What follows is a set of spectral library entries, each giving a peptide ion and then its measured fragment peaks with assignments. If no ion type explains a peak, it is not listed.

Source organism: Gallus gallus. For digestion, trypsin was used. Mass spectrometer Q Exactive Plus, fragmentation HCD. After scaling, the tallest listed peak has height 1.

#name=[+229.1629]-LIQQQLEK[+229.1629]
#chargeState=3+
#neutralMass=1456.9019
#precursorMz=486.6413
101.071 (0.513) imm(Q)
102.055 (0.046) imm(E)
230.170 (0.593) whole tag
244.157 (0.051) y2-H2O(2+)
257.125 (0.069) int(QQ)
315.259 (0.168) a1
343.254 (0.680) b1
364.726 (0.041) y4-H2O(2+)
376.275 (0.736) y1
428.341 (0.127) a2
456.338 (1.000) b2
505.318 (0.920) y2
556.399 (0.094) a3
584.396 (0.732) b3
618.402 (0.410) y3
684.461 (0.072) a4
695.426 (0.040) b4-NH3
712.450 (0.218) b4
729.433 (0.121) y4-NH3
746.457 (0.076) y4
823.486 (0.073) b5-NH3
840.511 (0.148) b5
//
Confidence: very strong, 99%

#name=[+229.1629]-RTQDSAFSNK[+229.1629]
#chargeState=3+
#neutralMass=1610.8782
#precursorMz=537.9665
120.080 (0.772) imm(F)
193.638 (0.053) b1(2+)
230.169 (0.660) whole tag
308.193 (0.070) b3(2+)
365.704 (1.000) b4(2+)
376.275 (0.368) y1
386.264 (0.052) b1
409.220 (0.296) b5(2+)
444.738 (0.258) b6(2+)
473.290 (0.100) y2-NH3
487.313 (0.057) b2
490.316 (0.323) y2
518.272 (0.148) b7(2+)
531.962 (0.063) p-H2O(3+)
532.287 (0.149) p-NH3(3+)
552.783 (0.056) b8-H2O(2+)
561.789 (0.093) b8(2+)
577.348 (0.776) y3
618.810 (0.071) b9(2+)
713.375 (0.160) b4-NH3
724.419 (0.321) y4
730.400 (0.133) b4
795.451 (0.101) y5
817.428 (0.080) b5
860.473 (0.097) a6
871.442 (0.142) b6-NH3
882.485 (0.279) y6
888.465 (0.163) b6
1236.618 (0.052) b9
//
Confidence: very strong, 99%

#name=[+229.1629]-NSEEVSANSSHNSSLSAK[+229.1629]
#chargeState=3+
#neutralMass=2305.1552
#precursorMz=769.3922
110.071 (1.000) imm(H)
197.103 (0.049) int(SH-CO)
202.081 (0.053) int(NS)
207.087 (0.046) int(SH-H2O)
225.097 (0.067) int(SH)
230.169 (0.261) whole tag
252.108 (0.129) int(HN)
273.119 (0.046) int(SAN)
339.139 (0.049) int(SHN)
344.212 (0.089) b1
376.274 (0.297) y1
426.174 (0.046) int(NSSH)
447.311 (0.268) y2
528.290 (0.081) y8-NH3(2+)
534.343 (0.591) y3
536.798 (0.218) y8(2+)
560.286 (0.104) b3
580.313 (0.045) y9(2+)
623.832 (0.043) y10(2+)
647.426 (0.296) y4
677.312 (0.138) b11-H2O(2+)
686.319 (0.153) b11(2+)
689.328 (0.355) b4
734.457 (0.359) y5
743.339 (0.310) b12(2+)
760.398 (0.050) a5
763.391 (0.127) p-H2O(3+)
763.716 (0.408) p-NH3(3+)
777.852 (0.065) b13-H2O(2+)
786.853 (0.135) b13(2+)
788.396 (0.317) b5
821.360 (0.099) b14-H2O(2+)
821.491 (0.474) y6
830.369 (0.075) b14(2+)
857.418 (0.073) b6-H2O
875.426 (0.226) b6
877.912 (0.053) b15-H2O(2+)
918.500 (0.104) y7-NH3
935.533 (0.547) y7
946.468 (0.227) b7
1060.508 (0.165) b8
1072.594 (0.101) y8
1147.540 (0.157) b9
1159.630 (0.043) y9
1216.560 (0.185) b10-H2O
1234.569 (0.256) b10
//
Confidence: very strong, 99%

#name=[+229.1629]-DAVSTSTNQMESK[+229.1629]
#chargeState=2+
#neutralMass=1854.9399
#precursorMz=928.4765
230.169 (1.000) whole tag
345.196 (0.698) b1
376.275 (0.387) y1
388.238 (0.281) a2
416.233 (0.915) b2
463.305 (0.784) y2
487.306 (0.262) a3
515.301 (0.893) b3
574.334 (0.189) y3-H2O
584.319 (0.049) b4-H2O
592.348 (0.322) y3
602.333 (0.325) b4
675.388 (0.070) a5
685.369 (0.080) b5-H2O
703.380 (0.279) b5
723.389 (0.345) y4
772.403 (0.104) b6-H2O
790.406 (0.202) b6
833.433 (0.044) y5-H2O
834.428 (0.075) y5-NH3
851.456 (0.173) y5
873.451 (0.078) b7-H2O
891.459 (0.098) b7
919.468 (0.547) p-H2O(2+)
948.456 (0.050) y6-NH3
965.485 (0.220) y6
977.509 (0.053) a8
1005.499 (0.232) b8
1066.541 (0.259) y7
1133.554 (0.212) b9
1153.574 (0.311) y8
1254.599 (0.244) y9
1264.595 (0.111) b10
1323.630 (0.096) y10-H2O
1341.646 (0.710) y10
1393.642 (0.228) b11
1440.707 (0.143) y11
1480.659 (0.106) b12
1511.757 (0.260) y12
//
Confidence: very strong, 99%